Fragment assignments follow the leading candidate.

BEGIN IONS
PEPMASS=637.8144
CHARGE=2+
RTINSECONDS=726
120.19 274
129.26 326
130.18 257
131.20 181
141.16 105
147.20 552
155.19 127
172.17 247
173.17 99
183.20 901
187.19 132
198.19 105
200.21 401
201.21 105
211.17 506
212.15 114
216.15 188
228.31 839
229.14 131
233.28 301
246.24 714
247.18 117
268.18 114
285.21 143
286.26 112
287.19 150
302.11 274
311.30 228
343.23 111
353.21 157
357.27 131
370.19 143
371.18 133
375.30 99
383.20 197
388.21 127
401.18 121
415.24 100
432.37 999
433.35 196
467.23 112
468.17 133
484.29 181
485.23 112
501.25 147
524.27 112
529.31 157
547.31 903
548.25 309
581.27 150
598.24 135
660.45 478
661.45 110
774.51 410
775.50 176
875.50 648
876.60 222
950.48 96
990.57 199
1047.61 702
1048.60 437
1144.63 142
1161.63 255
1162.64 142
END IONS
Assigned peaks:
y1-H2O+ 129.26
y1+ 147.20
a2+ 200.21
b2-NH3+ 211.17
b2+ 228.31
y2+ 246.24
b3-NH3+ 268.18
b3+ 285.21
y3-H2O+ 357.27
y3+ 375.30
b4-NH3+ 383.20
y4+ 432.37
y4+ isotope 433.35
b5-NH3+ 484.29
b5+ 501.25
y5-H2O+ 529.31
y5+ 547.31
y5+ isotope 548.25
b6-NH3+ 598.24
y6+ 660.45
y6+ isotope 661.45
y7+ 774.51
y7+ isotope 775.50
y8+ 875.50
y8+ isotope 876.60
y9+ 990.57
y10+ 1047.61
y10+ isotope 1048.60
y11-NH3+ 1144.63
y11+ 1161.63
y11+ isotope 1162.64
Leading candidate: LNGDTNIDGEVK
Confidence: 99%
Modified residues: none
Elemental formula: C52H87N15O22
Monoisotopic mass: 1273.6150 Da
Precursor error: -0.6 ppm
Explained intensity: 66%
Cleavages seen: 11 of 11
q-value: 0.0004
Source protein: Apolipophorins (LOC408961, A0A7M7SQ18)
Neutral mass: 1273.614 Da
Order not shown by the fragments: none

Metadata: The sample under study is from Apis mellifera. Hemolymph hemocytes pelleted, washed with EDTA-DPBS or EDTA-ABC, cell-surface shaving with trypsin 1 h at 37°C, supernatant further digested 16 h, Omix tip cleanup; nano LC (uPAC column) on Orbitrap Exploris 240, 60 min DDA shotgun. Experimental condition: material: hemocytes; extract: cell-surface tryptic shaving peptides. The sample was digested using trypsin. The spectra come from Orbitrap Exploris 240, and fragmentation was by HCD. Fragments were measured at unit resolution, so match them within 0.5 m/z.